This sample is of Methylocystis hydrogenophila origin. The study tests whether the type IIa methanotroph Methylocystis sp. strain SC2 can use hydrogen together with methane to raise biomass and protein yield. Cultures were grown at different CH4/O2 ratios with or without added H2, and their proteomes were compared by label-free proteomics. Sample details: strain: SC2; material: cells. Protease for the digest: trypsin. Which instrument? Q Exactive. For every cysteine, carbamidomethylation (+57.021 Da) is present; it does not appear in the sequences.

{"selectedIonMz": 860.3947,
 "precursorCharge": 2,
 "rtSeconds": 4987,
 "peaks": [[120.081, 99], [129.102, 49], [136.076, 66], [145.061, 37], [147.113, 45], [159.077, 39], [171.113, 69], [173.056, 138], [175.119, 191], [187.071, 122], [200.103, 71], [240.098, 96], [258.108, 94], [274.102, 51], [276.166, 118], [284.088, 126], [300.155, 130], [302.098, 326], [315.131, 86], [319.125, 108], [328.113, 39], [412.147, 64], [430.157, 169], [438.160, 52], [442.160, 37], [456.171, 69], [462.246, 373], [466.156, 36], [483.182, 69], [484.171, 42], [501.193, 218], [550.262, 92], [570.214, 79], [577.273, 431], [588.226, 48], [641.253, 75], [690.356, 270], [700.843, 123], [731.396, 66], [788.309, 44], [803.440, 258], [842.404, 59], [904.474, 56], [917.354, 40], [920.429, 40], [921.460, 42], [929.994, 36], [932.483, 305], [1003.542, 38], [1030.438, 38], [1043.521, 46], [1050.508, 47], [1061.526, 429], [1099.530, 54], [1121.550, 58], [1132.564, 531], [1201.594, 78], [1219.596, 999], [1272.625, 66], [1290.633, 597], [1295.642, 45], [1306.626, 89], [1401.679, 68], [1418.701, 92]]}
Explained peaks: 175.12 y1; 276.17 y2; 462.25 y3; 577.27 y4; 690.36 y5; 803.44 y6; 932.48 y7; 1061.53 y8; 1132.56 y9; 1219.60 y10; 1290.63 y11; 1418.70 y12; 173.06 b2; 302.10 b3; 430.16 b4; 501.19 b5; 588.23 b6; 788.31 b8; 917.35 b9; 1030.44 b10; 1043.52 y8-H2O; 1201.59 y10-H2O; 1272.63 y11-H2O; 700.84 y12-H2O 2+; 284.09 b3-H2O; 412.15 b4-H2O; 483.18 b5-H2O; 484.17 b5-NH3; 570.21 b6-H2O; 641.25 b7-H2O; 145.06 a2; 274.10 a3; 159.08 internal-AS; 187.07 internal-GE; 200.10 internal-QA; 240.10 internal-EQ-H2O; 258.11 internal-EQ; 315.13 internal-GEQ
Peptide: DGEQASAQ(deam)ELIDWTR 99%
Modified residues: deamidation on Q8; Formula: C72H110N20O29; Error: +0.1 ppm; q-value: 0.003; From protein: Acyl-CoA synthetase (F7D13_15280, A0ABX6ELJ3); Residues: 491-505; Order not fixed by the main ion series: D1-G2